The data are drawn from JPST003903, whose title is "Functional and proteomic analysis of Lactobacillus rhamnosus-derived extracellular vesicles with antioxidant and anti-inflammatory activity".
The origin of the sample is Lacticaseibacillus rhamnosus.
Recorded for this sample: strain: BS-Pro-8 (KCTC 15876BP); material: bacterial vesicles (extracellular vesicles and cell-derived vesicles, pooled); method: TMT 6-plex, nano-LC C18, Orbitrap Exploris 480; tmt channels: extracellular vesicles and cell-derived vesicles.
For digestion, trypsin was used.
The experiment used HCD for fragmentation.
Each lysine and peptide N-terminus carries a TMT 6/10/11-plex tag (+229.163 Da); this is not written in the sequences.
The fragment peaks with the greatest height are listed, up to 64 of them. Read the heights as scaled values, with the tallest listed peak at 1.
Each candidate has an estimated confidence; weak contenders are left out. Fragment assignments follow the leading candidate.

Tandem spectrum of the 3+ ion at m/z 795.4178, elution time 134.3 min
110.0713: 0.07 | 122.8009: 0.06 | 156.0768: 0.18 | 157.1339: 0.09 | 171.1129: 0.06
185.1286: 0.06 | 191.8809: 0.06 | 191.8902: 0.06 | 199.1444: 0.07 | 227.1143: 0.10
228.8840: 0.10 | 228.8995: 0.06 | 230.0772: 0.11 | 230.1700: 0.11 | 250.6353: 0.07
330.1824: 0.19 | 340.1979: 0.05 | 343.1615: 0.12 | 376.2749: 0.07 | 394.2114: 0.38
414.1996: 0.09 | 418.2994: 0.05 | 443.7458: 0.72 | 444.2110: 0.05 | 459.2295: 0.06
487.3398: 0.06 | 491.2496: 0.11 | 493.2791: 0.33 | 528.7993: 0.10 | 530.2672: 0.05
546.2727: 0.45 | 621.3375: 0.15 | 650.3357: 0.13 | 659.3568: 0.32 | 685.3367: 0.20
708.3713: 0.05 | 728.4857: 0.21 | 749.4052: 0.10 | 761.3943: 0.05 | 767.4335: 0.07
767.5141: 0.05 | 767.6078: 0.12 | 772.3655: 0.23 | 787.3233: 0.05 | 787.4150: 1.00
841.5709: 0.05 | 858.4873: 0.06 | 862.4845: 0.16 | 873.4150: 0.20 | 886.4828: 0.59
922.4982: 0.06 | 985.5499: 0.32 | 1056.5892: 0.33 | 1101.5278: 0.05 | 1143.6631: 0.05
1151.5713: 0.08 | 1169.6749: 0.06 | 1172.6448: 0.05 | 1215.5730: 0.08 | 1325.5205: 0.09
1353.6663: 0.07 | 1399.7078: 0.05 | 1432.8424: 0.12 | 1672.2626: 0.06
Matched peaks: y1 +H 156.0768; y2 +A 227.1143; y3 +L 340.1979; y6 +PTM(ox) 685.3367; y7 +S 772.3655; y8 +T 873.4150; y10 +DL 1101.5278; y11 +N 1215.5730; b3 +SND 546.2727; b4 +I 659.3568; b5 +Q 787.4150; b6 +V 886.4828; b7 +V 985.5499; b8 +A 1056.5892; b9 +I 1169.6749; y6-64 621.3375; y7-64 708.3713; y9-64 922.4982; y11-64 1151.5713; a6 858.4873; int AI-28 157.1339; int VA 171.1129; int AI 185.1286; int VV 199.1444; int ND 230.0772; int NDI 343.1615; int AIND 414.1996; int NDLT 444.2110; int PTM(ox)L 459.2295; int PTM(ox)LA 530.2672; H immonium 110.0713; intact tag 230.1700
Putative IDs:
  SNDIQVVAINDLTSPTM(ox)LAH, probability 0.98
PTMs: oxidation on M17
Formula: C99[13C]4H171N26[15N]O35S
Calculated mass: 2383.2256 Da
Error: +2.5 ppm
Explained intensity: 59%
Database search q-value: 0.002
Protein: Glyceraldehyde-3-phosphate dehydrogenase (gap, A0A0E3CRJ7)
Protein positions: 28-47
Species: Lacticaseibacillus rhamnosus
Precursor neutral mass: 2383.232 Da
Residues whose order the peaks leave open: S1-D3, D11-L12, P15-M17